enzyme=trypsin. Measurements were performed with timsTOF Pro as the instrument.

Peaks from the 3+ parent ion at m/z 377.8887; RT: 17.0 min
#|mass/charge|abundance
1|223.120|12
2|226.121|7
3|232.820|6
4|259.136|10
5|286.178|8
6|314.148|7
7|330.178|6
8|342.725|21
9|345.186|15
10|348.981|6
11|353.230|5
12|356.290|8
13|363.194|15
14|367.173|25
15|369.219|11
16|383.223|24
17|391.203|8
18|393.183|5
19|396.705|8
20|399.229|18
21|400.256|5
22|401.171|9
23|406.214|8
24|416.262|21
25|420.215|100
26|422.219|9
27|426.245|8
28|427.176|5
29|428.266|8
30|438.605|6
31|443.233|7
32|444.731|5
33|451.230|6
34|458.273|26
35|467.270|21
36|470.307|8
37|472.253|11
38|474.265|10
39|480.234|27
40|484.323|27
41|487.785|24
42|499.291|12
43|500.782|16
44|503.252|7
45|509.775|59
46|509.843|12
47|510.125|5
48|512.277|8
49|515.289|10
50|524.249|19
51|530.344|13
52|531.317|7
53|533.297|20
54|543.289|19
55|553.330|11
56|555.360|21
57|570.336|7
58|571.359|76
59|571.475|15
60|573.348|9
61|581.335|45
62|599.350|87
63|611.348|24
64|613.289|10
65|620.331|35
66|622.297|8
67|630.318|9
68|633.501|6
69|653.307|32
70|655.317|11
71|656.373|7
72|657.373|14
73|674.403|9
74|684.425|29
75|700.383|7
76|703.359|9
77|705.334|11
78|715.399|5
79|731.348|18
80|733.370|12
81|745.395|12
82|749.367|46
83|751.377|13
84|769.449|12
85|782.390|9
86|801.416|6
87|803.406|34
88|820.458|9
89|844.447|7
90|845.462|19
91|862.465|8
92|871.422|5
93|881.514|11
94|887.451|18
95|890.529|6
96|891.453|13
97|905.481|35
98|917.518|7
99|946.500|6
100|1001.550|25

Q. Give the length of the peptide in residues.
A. The peptide has 10 residues.

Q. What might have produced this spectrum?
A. LIRESLGSTR
ID confidence: firm

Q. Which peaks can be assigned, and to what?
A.
* 259.136 = y(2)-NH3
* 345.186 = y(3)-H2O
* 363.194 = y(3)
* 399.229 = int. IRE
* 420.215 = y(4)
* 444.731 = y(8)-NH3^2+
* 500.782 = y(9)-H2O^2+
* 509.775 = y(9)^2+
* 515.289 = y(5)-H2O
* 533.297 = y(5)
* 581.335 = b(5)-H2O
* 599.350 = b(5)
* 620.331 = y(6)
* 731.348 = y(7)-H2O
* 749.367 = y(7)
* 769.449 = b(7)
* 887.451 = y(8)-H2O
* 905.481 = y(8)

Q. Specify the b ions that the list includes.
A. b5 and b7.

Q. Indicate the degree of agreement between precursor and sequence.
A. Against the calculated m/z of 377.8875, the error is +3.1 ppm.